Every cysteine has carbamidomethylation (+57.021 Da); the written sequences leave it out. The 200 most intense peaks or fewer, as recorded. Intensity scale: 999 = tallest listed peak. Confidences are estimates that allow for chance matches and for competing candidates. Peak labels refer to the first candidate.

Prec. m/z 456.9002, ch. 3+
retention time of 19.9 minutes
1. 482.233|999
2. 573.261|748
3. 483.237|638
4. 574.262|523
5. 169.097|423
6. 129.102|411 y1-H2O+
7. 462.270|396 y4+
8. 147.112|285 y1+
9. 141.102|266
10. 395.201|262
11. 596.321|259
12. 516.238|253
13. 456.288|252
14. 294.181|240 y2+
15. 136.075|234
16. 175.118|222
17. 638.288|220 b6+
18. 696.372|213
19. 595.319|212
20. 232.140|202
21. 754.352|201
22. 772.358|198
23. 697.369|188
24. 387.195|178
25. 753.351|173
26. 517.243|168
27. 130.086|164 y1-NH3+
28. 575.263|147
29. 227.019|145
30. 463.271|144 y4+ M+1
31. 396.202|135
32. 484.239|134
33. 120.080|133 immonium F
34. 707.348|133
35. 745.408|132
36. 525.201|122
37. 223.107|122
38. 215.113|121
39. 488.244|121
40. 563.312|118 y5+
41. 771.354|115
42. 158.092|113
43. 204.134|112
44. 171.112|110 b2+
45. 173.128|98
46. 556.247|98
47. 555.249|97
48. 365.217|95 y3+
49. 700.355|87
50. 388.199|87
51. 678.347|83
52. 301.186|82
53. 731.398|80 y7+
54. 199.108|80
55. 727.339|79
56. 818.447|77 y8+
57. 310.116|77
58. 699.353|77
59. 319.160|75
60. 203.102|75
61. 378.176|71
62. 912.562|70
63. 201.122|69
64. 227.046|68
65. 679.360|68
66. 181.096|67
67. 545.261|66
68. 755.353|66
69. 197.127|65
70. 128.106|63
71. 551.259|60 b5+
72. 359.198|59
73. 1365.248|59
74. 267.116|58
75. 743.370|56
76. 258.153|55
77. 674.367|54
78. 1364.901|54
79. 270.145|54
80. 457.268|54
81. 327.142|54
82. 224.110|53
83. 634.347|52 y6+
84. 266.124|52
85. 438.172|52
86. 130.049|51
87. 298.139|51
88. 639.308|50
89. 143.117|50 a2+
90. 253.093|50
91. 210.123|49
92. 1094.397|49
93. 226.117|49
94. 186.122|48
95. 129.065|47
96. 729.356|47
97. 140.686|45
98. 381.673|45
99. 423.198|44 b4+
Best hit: LGDHQSPATPAFK
Estimated confidence: confident, 99%
PTMs: none | Formula: C61H93N17O19 | Calculated mass: 1367.6834 Da | Precursor error: -3.4 ppm | Matched intensity: 19% | Cleavages seen: 10 of 12 | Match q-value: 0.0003 | Protein's organism: Homo sapiens | Order taken from the database: L1-G2, D3-H4
Likely interfering peptide: RTEEGPTLSYGR, charge 3, m/z 455.90; its peaks: 175.118 -> y1+, 232.140 -> y2+, 387.195 -> b3+, 395.201 -> y3+, 482.233 -> y4+, 516.238 -> b4+, 573.261 -> b5+, 595.319 -> y5+

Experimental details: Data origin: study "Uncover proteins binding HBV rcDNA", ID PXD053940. The sample is from Homo sapiens. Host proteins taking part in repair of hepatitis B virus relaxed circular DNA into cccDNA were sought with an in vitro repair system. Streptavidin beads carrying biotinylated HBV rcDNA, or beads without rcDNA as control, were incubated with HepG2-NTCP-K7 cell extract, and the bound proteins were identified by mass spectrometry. Sample details: strain: HepG2-NTCP-K7; material: cell extract; time: 5 min; extract: streptavidin bead pull-down, urea elution. The enzyme used for digestion was trypsin. Note that the data were acquired on Orbitrap Exploris 480 with HCD fragmentation.